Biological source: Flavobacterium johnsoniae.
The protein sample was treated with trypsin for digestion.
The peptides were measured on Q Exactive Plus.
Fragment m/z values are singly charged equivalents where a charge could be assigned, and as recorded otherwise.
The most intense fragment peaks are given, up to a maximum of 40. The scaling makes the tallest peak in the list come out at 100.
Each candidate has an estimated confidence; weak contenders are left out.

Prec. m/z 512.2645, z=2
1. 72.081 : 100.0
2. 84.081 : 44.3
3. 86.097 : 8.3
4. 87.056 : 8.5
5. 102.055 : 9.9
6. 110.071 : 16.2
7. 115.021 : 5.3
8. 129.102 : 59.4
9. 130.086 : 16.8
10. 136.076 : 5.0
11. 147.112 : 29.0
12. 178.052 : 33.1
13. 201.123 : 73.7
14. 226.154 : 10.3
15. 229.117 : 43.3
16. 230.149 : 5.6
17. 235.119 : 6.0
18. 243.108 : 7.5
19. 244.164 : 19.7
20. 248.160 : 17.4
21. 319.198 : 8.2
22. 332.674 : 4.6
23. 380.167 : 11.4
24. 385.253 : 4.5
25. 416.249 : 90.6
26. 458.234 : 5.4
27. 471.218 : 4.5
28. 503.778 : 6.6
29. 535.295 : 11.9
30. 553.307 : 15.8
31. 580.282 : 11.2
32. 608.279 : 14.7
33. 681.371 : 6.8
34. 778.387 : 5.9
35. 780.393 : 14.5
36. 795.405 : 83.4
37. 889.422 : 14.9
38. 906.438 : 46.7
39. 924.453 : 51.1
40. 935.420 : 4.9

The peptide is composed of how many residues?
9 residues long.

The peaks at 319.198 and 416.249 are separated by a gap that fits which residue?
Delta = 97.051; match: proline (P) (residue mass 97.053).

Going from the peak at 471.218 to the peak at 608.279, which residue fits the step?
Spacing 137.061 -> histidine (H), residue mass 137.059.

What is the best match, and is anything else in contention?
VENQHPATK
Confidence: 99%

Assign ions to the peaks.
147.112  y1
248.160  y2
319.198  y3
416.249  y4
553.307  y5
681.371  y6
795.405  y7
924.453  y8
229.117  b2
471.218  b4
608.279  b5
129.102  y1-18
130.086  y1-17
230.149  y2-18
535.295  y5-18
332.674  y6-17(2+)
778.387  y7-17
906.438  y8-18
201.123  a2
580.282  a5
235.119  int. HP
243.108  int. NQ
380.167  int. NQH
72.081  immonium V
84.081  immonium K-17
87.056  immonium N
102.055  immonium E
110.071  immonium H

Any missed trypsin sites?
Missed cleavages: none.

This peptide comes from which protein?
Trehalose utilisation (SAMN05444388_10434, A0A1M5M3B7), residues 165 to 173.

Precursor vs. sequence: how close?
m/z (calc) = 512.2645; error = -0.1 ppm.

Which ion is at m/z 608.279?
mz=608.279; ion=b5; description=the first 5 residues (VENQH), charge 1+